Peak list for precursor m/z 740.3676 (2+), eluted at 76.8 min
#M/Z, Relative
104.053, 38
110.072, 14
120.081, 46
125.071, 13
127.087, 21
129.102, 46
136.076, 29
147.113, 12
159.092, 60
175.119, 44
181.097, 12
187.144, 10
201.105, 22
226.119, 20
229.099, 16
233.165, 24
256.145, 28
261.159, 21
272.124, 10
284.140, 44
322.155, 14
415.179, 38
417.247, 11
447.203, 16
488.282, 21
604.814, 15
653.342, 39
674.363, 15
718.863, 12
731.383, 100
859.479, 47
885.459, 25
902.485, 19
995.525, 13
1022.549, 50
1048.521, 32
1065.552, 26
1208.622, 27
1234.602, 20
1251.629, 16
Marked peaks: 175.119 [y1 +R], 417.247 [y3 +IE], 488.282 [y4 +A], 674.363 [y5 +W], 731.383 [y6 +G], 902.485 [y7 +K(carb)], 1065.552 [y8 +Y], 1251.629 [y9 +W], 229.099 [b2 +MP], 415.179 [b3 +W], 885.459 [y7-NH3], 1048.521 [y8-NH3], 1234.602 [y9-NH3], 201.105 [a2], 256.145 [internal-PW-CO], 284.140 [internal-PW], 447.203 [internal-PWY], 104.053 [M immonium], 136.076 [Y immonium], 159.092 [W immonium]
Top hit: MPWYK(carb)GWAIER
Match confidence: very likely
Not ruled out: n/a
Modifications: carbamylation on K5; Theoretical neutral mass: 1478.7129 Da; Intensity explained: 57%; Backbone bonds with an ion: 8 of 10; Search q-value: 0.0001

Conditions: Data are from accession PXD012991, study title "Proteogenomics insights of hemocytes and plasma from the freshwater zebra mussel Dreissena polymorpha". Origin (species): Dreissena polymorpha. The protein sample was treated with trypsin for digestion. Instrument for these spectra: Q Exactive.